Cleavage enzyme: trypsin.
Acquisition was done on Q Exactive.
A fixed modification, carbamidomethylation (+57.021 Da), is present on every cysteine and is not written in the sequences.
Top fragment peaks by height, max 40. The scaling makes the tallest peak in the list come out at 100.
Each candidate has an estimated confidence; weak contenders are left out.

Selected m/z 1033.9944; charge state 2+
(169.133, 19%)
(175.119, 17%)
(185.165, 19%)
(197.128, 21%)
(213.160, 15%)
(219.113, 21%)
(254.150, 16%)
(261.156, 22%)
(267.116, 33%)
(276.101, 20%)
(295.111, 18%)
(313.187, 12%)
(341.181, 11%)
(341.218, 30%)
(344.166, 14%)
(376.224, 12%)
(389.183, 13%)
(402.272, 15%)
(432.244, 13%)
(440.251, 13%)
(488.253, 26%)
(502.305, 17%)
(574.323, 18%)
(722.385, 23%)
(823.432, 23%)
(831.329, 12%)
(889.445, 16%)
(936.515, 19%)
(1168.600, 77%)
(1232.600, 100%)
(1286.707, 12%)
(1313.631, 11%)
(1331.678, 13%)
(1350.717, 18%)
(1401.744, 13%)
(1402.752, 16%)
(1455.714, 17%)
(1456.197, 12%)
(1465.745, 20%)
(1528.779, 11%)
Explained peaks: 254.150 int(GPV); 267.116 a2; 295.111 b2; 341.181 int(SGPV); 344.166 int(VPM(+15.99)); 402.272 y4; 574.323 y6; 889.445 y8; 1168.600 y11-64; 1232.600 y11; 1331.678 y12
Matches:
* YMTSGPVVPM(+15.99)VWEGDGVVK - leaning, 75%
* YMTSGPVVP(+15.99)MVWEGDGVVK - doubtful, 10%
* another sequence or form - doubtful, 15%
The site of the modification is ambiguous.
Measured neutral mass: 2065.974 Da